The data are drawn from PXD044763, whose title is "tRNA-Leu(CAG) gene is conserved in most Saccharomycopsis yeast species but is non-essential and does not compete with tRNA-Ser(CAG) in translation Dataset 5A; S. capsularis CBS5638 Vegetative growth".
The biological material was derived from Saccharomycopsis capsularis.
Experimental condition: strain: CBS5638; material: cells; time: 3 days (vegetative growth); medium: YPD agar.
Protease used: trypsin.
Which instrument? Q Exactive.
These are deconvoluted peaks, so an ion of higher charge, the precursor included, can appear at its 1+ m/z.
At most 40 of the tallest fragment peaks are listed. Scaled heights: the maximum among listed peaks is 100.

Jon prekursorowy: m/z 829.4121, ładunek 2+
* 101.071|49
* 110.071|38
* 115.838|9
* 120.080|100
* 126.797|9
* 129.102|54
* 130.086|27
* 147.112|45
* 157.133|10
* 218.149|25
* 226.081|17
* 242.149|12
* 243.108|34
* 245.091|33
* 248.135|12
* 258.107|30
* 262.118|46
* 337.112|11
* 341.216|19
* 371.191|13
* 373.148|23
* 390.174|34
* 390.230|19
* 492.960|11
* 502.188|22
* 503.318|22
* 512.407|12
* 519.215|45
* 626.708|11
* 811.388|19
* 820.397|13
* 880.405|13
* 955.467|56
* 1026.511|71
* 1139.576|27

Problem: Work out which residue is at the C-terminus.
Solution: K, that is, lysine.

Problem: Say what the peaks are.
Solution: {"y1": 147.11, "y2": 218.15, "y4": 390.23, "y5": 503.32, "y9": 955.47, "y10": 1026.51, "y11": 1139.58, "b2": 262.12, "b3": 390.17, "b4": 519.22, "y1-H2O": 129.10, "y1-NH3": 130.09, "b2-NH3": 245.09, "b3-NH3": 373.15, "b4-NH3": 502.19, "b8-NH3": 880.41, "p-H2O++": 820.40, "internal IAG": 242.15, "internal NQ": 243.11, "internal QE": 258.11, "internal QEI": 371.19, "Imm-Q": 101.07, "Imm-H": 110.07, "Imm-F": 120.08}

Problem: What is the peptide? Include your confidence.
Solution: FNQEIAGHEELTAAK (secure)

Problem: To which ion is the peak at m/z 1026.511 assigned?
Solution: The signal at m/z 1026.511 is annotated y10: the last 10 residues (AGHEELTAAK), charge 1+.